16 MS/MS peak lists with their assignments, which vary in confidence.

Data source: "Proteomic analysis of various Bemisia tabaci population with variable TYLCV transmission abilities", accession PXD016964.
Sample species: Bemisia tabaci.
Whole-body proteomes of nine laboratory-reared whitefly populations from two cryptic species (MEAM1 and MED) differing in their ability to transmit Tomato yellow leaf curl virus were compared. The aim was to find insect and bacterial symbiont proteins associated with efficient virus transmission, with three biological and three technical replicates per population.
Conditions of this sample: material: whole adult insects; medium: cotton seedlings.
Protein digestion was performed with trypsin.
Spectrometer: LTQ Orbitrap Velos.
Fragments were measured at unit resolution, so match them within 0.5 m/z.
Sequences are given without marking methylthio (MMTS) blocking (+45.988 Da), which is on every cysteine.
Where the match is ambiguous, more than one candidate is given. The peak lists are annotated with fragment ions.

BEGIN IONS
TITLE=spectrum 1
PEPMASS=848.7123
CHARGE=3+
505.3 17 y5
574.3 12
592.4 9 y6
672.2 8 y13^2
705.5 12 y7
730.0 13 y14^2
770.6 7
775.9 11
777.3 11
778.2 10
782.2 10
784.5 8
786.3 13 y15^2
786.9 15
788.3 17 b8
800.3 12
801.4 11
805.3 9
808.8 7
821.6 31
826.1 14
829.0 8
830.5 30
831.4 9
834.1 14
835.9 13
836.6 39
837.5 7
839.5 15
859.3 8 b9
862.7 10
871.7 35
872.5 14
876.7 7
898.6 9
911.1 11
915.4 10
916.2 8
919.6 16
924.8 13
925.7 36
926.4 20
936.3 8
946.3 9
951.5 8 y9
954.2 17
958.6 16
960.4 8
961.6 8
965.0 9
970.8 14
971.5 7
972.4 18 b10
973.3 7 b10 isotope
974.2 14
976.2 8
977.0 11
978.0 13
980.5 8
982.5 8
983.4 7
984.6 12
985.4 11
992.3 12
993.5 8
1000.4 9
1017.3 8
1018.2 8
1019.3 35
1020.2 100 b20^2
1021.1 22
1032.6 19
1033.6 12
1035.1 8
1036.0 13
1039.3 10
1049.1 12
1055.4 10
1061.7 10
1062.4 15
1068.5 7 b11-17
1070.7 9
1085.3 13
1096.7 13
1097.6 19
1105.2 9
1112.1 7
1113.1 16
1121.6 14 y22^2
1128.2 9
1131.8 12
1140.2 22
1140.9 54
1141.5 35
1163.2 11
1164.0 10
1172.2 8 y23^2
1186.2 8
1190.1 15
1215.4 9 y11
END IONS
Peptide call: AETSDVANAILDGADCVM[Oxidation]LSGETAK picked at isotope +1, probability 0.98

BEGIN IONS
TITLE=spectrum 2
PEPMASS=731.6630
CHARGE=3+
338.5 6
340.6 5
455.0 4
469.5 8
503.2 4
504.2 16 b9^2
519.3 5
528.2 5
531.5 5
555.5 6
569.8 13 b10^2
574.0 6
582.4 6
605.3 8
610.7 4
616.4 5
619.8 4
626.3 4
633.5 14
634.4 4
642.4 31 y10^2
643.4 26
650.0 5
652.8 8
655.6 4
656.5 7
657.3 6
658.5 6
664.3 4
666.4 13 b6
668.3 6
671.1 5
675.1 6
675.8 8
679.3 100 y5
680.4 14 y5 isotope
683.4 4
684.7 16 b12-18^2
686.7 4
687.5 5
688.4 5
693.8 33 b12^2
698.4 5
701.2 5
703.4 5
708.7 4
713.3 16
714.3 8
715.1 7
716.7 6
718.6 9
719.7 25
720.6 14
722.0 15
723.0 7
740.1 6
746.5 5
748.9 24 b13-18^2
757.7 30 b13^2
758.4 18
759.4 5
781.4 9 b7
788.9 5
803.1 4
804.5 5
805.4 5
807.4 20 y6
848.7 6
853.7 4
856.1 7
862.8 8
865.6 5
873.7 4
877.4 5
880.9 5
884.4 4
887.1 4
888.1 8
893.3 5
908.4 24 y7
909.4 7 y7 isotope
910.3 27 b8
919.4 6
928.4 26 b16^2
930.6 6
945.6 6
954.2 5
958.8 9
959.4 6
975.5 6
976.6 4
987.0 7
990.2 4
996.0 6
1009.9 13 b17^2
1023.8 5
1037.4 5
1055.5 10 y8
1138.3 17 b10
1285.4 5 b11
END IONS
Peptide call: N[Deamidated]GHNEIDEPMFTQPLMYR, probability 0.80; else NGHN[Deamidated]EIDEPMFTQPLMYR, probability 0.10
Too few site-determining ions to place the modification firmly.

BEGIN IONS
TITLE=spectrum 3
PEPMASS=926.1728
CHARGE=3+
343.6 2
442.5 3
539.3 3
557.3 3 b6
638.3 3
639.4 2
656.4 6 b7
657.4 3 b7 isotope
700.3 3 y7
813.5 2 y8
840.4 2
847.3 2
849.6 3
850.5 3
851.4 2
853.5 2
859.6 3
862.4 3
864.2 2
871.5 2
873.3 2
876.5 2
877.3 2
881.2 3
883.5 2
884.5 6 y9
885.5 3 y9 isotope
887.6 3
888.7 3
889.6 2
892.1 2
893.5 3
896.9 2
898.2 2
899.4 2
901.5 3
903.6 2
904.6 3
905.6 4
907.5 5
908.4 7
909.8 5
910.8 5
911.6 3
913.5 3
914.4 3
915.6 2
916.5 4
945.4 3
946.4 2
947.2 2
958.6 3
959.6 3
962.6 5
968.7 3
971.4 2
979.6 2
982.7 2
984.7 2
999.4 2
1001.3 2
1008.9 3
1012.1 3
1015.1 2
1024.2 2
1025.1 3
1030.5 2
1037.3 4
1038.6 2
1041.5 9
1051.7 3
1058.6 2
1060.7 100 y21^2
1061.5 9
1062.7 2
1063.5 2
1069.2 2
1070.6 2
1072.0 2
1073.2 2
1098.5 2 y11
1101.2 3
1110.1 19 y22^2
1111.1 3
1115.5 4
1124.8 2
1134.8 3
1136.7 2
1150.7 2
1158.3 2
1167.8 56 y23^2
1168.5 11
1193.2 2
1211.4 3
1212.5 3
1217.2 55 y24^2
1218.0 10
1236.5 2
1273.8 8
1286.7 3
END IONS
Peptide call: TGAIVDVPVGDDILGRVVDALGNPIDGK picked at isotope +1, probability 0.99

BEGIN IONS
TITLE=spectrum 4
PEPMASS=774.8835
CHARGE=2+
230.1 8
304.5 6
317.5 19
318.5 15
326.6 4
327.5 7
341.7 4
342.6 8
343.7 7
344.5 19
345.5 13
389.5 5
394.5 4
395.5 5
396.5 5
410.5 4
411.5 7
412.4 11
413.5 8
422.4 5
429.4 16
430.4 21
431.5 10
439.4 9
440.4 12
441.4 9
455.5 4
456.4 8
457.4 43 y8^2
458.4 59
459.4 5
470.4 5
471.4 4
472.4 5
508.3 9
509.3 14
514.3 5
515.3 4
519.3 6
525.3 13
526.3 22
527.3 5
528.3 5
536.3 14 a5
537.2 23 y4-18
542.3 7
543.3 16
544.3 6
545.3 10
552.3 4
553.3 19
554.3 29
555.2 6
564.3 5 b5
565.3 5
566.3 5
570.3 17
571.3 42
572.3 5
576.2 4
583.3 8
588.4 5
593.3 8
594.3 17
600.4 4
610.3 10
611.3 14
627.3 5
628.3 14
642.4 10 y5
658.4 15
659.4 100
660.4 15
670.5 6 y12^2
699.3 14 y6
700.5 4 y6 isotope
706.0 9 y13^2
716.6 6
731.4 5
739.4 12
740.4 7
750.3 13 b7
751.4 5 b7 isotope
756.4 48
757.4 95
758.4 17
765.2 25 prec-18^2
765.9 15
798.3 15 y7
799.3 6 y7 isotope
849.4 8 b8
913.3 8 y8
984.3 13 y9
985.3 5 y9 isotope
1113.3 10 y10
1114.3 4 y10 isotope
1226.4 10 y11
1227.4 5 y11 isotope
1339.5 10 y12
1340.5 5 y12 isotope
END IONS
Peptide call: HALLEADVGSHQDR picked at isotope +1, probability 0.90

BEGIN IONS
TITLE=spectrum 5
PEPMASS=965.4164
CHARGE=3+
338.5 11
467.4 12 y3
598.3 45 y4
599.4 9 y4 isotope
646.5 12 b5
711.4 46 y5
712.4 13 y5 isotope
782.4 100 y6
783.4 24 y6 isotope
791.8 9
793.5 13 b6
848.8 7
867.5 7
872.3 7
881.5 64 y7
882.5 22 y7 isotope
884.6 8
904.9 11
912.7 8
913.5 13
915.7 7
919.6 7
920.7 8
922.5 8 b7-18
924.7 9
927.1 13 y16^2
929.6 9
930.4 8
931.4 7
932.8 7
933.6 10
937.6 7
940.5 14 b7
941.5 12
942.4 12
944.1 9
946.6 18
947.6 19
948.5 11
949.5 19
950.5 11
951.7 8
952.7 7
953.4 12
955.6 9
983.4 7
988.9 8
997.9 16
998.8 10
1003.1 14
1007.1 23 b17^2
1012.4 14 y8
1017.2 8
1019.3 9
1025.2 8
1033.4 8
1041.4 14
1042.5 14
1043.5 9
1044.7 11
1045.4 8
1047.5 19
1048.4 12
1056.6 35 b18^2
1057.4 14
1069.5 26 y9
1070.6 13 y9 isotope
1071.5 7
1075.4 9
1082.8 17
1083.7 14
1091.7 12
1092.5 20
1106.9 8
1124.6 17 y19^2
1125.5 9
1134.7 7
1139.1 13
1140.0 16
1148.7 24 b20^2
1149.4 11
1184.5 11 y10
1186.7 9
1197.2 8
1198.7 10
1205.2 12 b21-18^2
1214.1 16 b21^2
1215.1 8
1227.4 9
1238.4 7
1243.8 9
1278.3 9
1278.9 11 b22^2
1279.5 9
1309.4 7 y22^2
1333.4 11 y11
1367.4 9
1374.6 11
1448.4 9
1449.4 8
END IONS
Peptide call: FKELQFFTGESMDCDGMVALMEYR picked at isotope +1, probability 0.99

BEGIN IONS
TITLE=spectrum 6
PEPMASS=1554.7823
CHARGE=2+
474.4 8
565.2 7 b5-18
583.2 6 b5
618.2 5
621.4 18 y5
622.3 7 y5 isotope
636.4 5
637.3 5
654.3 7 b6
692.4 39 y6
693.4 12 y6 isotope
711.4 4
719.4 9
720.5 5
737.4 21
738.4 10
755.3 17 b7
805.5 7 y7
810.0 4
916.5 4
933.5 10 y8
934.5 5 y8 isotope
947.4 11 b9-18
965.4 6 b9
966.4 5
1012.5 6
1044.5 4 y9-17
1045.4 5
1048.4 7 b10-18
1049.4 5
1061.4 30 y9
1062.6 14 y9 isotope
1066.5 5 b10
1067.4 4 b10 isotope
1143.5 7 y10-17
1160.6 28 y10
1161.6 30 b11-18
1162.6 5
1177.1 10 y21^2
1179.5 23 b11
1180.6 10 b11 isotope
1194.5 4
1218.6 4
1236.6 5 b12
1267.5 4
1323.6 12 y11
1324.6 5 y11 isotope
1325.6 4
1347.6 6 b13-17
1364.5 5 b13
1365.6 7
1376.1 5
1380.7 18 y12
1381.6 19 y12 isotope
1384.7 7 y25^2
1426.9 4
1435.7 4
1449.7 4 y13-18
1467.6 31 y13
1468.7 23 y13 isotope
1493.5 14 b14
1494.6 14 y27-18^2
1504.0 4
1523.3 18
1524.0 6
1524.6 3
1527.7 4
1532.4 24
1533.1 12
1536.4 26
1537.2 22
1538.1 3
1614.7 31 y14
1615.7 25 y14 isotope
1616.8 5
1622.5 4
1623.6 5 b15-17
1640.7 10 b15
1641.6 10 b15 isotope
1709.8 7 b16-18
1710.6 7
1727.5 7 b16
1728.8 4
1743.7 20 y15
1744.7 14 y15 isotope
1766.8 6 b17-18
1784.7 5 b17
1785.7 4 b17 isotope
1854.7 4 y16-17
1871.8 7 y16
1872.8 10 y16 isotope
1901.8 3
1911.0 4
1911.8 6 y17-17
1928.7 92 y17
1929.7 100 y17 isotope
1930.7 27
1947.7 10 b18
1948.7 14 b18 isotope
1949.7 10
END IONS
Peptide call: THTQDATPLTLGQEFSGYVQQIAFGIER picked at isotope +1, probability 0.99

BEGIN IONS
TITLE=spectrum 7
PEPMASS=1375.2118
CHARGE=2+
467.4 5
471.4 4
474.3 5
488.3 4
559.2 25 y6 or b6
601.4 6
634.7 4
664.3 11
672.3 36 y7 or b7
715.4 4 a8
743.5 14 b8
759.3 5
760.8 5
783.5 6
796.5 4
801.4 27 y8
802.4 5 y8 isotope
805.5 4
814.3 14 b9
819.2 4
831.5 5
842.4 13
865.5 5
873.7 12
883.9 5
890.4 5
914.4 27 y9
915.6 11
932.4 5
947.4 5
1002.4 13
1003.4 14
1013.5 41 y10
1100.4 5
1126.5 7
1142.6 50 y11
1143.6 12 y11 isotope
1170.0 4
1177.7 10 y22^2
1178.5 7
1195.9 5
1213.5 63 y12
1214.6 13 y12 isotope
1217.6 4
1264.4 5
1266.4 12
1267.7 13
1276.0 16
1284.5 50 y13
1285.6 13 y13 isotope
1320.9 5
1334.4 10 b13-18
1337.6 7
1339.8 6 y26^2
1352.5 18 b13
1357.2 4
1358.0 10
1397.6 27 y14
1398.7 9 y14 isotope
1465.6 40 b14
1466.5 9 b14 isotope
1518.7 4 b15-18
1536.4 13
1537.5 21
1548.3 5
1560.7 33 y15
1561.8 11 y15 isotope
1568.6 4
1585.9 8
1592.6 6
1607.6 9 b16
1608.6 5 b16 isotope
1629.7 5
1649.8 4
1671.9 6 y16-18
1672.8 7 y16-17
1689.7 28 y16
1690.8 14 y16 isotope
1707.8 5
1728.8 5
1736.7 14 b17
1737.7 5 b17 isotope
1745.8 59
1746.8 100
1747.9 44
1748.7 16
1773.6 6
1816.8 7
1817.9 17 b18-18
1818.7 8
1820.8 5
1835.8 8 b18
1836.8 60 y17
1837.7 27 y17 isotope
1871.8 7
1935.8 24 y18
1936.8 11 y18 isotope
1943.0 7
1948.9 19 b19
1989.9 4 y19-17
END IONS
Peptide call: AGAPVYLAAVM[Oxidation]EYLAAEVLELAGNAAR, probability 0.99

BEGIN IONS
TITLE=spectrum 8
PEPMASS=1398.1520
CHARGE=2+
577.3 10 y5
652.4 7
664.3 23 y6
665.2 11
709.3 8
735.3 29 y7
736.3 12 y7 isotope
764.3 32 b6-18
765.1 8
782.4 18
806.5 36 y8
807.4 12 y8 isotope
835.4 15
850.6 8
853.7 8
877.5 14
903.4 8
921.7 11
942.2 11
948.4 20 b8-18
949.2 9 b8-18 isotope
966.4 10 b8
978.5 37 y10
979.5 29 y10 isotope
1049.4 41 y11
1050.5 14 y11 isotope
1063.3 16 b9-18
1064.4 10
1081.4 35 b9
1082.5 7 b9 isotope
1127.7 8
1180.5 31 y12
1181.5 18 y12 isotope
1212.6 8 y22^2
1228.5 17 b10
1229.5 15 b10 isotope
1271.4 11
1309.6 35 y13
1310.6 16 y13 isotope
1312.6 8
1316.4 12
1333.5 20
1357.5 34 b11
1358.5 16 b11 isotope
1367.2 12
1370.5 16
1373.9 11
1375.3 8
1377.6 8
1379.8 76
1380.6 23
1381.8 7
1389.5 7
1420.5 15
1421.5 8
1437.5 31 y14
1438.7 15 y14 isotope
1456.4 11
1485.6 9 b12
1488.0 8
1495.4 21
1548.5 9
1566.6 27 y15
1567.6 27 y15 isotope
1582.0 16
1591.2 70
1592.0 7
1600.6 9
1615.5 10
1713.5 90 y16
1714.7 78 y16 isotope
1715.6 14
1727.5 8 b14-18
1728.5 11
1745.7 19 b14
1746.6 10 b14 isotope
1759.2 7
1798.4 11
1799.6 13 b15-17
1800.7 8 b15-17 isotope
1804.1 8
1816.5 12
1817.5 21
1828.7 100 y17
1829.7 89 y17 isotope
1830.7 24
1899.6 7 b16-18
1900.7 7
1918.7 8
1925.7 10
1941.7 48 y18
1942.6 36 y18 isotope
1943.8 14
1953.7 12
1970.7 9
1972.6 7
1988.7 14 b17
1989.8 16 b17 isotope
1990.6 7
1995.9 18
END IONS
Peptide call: EKLCYVALDFEQEMATAAASTSLEK picked at isotope +1, probability 0.65; else EKLCYVALDFEQ[Deamidated]EMATAAASTSLEK, probability 0.35
The extra dalton could be deamidation or an isotope peak.

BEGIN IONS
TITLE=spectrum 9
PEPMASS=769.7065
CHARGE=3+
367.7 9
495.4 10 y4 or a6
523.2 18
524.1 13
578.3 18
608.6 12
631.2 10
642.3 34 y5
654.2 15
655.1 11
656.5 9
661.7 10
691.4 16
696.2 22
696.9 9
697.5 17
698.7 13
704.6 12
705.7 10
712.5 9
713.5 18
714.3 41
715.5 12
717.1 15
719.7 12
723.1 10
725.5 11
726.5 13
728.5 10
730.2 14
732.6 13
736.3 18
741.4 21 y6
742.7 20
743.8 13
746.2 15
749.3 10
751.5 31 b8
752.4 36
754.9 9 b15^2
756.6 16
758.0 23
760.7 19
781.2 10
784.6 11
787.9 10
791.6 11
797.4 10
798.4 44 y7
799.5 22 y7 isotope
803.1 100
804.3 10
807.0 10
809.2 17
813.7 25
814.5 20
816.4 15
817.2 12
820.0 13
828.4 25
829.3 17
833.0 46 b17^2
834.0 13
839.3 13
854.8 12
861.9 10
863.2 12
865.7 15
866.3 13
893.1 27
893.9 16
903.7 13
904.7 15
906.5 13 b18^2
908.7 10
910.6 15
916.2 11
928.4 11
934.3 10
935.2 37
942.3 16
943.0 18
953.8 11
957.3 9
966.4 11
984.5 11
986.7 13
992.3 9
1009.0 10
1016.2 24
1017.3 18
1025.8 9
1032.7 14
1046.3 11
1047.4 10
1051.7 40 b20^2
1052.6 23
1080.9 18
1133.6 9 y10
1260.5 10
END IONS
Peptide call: APAIGIDLGTTYSCVGVFQYGK picked at isotope +1, probability 0.55

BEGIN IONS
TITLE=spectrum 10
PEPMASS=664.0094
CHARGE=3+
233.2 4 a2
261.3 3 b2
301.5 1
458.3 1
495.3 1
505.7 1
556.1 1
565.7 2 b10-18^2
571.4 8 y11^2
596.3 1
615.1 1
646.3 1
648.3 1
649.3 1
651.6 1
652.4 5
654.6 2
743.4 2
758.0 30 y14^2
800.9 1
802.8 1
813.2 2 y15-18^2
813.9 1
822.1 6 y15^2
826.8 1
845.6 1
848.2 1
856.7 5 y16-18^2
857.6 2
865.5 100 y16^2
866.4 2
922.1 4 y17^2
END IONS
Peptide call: FLSQPFQ[Deamidated]VAEVFTGHPGK, probability 0.90

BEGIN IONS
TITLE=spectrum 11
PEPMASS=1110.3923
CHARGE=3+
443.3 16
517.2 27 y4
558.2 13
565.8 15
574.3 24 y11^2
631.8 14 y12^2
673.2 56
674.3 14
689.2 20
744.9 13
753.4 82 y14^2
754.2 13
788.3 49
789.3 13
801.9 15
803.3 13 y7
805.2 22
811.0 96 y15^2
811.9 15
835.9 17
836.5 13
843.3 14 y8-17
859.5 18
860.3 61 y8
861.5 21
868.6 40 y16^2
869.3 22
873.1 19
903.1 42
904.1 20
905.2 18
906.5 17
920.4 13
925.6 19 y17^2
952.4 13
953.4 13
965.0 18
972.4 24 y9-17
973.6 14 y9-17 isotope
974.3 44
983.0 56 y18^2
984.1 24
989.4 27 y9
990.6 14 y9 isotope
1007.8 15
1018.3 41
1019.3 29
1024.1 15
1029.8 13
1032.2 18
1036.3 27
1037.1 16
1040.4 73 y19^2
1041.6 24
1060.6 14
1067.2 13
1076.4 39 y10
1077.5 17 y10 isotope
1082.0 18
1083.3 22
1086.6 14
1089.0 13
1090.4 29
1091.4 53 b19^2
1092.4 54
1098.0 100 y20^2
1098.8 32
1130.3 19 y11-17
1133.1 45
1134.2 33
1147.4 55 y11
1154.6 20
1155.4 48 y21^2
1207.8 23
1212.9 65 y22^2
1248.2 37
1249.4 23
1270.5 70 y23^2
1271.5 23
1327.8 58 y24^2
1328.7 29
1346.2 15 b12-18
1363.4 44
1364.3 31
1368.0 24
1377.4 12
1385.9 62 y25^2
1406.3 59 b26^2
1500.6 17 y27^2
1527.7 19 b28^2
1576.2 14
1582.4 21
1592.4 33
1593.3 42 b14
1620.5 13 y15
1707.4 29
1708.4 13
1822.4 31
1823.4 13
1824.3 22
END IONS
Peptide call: GN[Deamidated]RDDDDDDDDDNDDDENDASEGGNDKNQK picked at isotope +1, probability 0.65; else GNRDDDDDDDDDNDDDENDASEGGNDKNQK picked at isotope +2, probability 0.20
The extra dalton could be deamidation or an isotope peak.

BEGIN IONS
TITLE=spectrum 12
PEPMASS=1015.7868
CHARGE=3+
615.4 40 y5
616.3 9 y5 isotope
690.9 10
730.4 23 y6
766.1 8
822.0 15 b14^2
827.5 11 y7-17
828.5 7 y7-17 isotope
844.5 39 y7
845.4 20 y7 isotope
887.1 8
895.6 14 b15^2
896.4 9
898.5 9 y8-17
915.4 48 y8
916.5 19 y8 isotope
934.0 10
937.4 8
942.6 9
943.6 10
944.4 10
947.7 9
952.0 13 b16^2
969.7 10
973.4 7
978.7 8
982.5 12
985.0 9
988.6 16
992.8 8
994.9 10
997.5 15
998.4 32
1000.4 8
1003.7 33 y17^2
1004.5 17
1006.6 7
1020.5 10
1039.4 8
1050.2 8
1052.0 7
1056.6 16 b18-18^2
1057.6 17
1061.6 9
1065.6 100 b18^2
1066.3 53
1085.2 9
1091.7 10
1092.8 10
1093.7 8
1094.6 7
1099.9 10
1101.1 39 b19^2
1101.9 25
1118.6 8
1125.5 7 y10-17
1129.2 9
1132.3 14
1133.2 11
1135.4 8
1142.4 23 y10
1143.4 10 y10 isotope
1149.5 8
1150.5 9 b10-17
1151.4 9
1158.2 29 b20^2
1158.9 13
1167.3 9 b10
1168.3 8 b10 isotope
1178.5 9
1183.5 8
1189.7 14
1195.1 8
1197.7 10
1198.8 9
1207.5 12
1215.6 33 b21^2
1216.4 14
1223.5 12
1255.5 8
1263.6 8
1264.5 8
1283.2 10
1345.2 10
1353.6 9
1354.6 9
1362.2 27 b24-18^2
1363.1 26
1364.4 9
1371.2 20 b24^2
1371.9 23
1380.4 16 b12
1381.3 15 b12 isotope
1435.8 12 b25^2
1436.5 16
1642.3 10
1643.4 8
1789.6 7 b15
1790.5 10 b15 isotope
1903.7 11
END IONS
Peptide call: QDFEENGSMENVCLFLNLANDPTIER picked at isotope +1, probability 0.85

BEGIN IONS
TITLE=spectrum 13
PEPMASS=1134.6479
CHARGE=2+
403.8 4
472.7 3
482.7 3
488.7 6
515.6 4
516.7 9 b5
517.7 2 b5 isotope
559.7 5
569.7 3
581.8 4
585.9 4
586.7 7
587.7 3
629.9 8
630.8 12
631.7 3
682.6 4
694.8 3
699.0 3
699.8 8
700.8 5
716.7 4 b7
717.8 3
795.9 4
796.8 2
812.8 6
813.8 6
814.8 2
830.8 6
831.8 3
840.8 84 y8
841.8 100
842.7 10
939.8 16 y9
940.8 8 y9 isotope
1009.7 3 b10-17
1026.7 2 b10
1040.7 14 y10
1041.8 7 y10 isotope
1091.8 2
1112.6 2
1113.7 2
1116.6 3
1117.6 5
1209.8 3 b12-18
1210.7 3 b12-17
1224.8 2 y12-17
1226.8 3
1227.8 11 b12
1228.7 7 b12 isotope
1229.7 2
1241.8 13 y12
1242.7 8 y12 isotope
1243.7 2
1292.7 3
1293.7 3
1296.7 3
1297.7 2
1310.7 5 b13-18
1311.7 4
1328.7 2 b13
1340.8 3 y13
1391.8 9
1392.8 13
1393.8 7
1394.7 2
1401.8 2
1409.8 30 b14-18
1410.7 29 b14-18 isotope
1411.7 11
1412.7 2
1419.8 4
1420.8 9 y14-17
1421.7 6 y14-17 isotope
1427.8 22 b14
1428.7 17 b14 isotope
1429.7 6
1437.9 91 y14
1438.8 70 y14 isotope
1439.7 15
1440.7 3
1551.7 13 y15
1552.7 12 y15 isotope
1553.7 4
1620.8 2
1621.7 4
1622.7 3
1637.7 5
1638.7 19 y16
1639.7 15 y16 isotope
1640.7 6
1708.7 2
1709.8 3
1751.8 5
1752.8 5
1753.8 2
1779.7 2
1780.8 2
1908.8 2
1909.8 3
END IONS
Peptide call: AFIAIISNPVNSTVPIAAEVLK picked at isotope +1, probability 0.90

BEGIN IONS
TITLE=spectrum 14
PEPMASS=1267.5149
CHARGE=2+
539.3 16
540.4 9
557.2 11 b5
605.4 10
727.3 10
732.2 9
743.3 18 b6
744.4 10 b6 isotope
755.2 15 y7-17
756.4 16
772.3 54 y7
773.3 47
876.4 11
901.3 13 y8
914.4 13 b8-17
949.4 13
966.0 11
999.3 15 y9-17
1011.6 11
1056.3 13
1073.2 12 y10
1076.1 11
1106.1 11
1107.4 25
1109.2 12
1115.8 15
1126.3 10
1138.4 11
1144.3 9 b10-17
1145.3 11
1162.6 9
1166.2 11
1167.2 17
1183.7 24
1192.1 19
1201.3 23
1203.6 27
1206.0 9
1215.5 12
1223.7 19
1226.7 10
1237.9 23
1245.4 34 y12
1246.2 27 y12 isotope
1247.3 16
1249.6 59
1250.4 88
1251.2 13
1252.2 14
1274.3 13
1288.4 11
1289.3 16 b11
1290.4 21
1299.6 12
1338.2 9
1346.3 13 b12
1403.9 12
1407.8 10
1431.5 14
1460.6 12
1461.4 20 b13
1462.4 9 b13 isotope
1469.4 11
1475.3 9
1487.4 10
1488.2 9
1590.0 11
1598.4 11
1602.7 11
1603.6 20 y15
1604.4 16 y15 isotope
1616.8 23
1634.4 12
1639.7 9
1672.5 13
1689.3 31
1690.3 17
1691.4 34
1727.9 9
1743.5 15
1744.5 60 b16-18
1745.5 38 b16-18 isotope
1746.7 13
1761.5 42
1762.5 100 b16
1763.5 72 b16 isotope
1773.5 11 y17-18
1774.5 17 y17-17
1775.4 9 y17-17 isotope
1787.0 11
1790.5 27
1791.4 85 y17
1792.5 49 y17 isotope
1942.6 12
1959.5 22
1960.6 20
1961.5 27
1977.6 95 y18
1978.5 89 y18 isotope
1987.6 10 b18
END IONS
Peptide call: DNLTLWTSDN[Deamidated]QGDGDEPQNQGDN, probability 0.50; else DNLTLWTSDNQ[Deamidated]GDGDEPQNQGDN, probability 0.25; else DN[Deamidated]LTLWTSDNQGDGDEPQNQGDN, probability 0.05
Too few site-determining ions to place the modification firmly.

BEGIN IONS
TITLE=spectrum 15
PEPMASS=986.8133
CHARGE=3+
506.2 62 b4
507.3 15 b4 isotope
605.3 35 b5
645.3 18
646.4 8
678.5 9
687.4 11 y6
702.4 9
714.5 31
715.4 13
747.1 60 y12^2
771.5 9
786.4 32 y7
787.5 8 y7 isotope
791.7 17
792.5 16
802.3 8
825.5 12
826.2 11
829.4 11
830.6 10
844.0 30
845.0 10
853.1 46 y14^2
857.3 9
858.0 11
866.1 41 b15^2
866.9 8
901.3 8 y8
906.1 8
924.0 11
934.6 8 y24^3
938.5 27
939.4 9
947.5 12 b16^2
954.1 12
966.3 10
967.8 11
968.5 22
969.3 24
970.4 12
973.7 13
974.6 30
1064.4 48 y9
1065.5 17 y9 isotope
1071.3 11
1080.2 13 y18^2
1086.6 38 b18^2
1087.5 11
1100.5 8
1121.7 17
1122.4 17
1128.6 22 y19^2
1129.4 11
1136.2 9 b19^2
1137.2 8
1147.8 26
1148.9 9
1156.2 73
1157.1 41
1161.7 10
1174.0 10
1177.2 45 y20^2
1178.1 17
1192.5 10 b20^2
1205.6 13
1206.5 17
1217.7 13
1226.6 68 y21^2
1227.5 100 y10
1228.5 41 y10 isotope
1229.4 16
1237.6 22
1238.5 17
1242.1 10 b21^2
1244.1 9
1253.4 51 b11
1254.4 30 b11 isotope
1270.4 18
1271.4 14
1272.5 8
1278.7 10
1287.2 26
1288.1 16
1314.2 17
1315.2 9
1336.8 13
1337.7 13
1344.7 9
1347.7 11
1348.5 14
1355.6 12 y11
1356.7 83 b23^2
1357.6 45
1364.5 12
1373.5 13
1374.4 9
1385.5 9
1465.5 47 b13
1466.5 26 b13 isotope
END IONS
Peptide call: RSFDVPPPPMEPDHKYYDVIVNDAR picked at isotope +1, probability 0.99

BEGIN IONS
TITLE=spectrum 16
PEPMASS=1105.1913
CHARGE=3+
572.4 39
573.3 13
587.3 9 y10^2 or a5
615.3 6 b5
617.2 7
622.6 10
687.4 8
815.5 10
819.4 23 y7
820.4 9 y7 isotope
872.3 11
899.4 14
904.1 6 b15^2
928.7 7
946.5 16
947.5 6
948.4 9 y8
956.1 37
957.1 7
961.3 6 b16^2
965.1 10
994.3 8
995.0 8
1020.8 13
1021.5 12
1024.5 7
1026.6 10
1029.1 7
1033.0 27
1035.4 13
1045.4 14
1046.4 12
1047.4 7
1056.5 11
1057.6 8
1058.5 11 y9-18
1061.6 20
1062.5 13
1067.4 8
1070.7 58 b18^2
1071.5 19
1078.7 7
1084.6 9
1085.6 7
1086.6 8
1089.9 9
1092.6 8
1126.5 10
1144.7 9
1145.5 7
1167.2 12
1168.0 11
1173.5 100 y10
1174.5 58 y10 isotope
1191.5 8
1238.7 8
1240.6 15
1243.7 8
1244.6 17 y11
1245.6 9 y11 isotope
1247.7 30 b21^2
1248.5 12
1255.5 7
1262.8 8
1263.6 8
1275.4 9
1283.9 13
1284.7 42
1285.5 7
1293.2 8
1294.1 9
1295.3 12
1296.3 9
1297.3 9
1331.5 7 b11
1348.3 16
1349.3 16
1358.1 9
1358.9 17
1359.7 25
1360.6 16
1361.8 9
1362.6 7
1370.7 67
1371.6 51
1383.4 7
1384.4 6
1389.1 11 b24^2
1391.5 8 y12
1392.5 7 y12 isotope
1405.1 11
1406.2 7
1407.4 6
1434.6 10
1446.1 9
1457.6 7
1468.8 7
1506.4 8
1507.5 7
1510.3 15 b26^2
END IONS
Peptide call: LRDMVPEECLVQALYDFAPQEPGELEFK picked at isotope +1, probability 0.90